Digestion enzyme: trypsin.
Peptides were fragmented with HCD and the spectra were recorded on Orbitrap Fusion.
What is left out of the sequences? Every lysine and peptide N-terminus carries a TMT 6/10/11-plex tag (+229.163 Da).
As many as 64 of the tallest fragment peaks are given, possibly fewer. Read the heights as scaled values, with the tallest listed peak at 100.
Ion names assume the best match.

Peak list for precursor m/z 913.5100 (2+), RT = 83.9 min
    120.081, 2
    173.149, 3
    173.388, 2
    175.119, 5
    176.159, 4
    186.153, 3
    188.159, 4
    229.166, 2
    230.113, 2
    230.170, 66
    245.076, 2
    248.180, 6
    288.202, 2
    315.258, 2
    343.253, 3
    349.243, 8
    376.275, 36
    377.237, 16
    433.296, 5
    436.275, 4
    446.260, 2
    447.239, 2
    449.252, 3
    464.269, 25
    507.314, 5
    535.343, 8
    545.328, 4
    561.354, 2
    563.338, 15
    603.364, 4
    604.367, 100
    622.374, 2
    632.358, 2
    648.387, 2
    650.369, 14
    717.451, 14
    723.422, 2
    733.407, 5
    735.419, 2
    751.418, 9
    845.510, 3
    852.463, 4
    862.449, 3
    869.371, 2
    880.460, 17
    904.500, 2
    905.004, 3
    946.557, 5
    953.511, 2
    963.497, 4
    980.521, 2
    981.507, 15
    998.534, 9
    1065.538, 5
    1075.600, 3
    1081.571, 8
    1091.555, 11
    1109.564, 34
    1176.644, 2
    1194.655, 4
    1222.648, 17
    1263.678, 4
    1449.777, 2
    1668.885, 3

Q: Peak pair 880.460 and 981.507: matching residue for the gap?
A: Spacing 101.047 -> threonine (T), residue mass 101.048.

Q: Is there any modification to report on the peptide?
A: The answer is no.

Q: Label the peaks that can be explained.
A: y3 at 604.367 | whole tag at 230.170 | y1 at 376.275 | b8 at 1109.564 | b2 at 464.269 | b6 at 880.460 | b9 at 1222.648 | b1 at 377.237 | b7 at 981.507 | b3 at 563.338 | b4 at 650.369 | y4 at 717.451 | b8-H2O at 1091.555 | b5 at 751.418 | a1 at 349.243 | a8 at 1081.571 | a3 at 535.343 | y2 at 507.314 | b5-H2O at 733.407 | y6 at 946.557 | a6 at 852.463 | y9 at 1263.678 | b7-H2O at 963.497 | a2 at 436.275 | a9 at 1194.655 | b3-H2O at 545.328 | y5 at 845.510 | prec-H2O^2 13C at 905.004 | y7 at 1075.600 | b6-H2O at 862.449 | a5 at 723.422 | imm. F at 120.081 | a7 at 953.511 | a4 at 622.374 | internal TQ at 230.113 | y11 at 1449.777 | y8 at 1176.644 | b2-H2O at 446.260 | b4-H2O at 632.358 | prec-H2O^2 at 904.500

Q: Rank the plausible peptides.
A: FSVSTETQIPMK (prob. 0.99)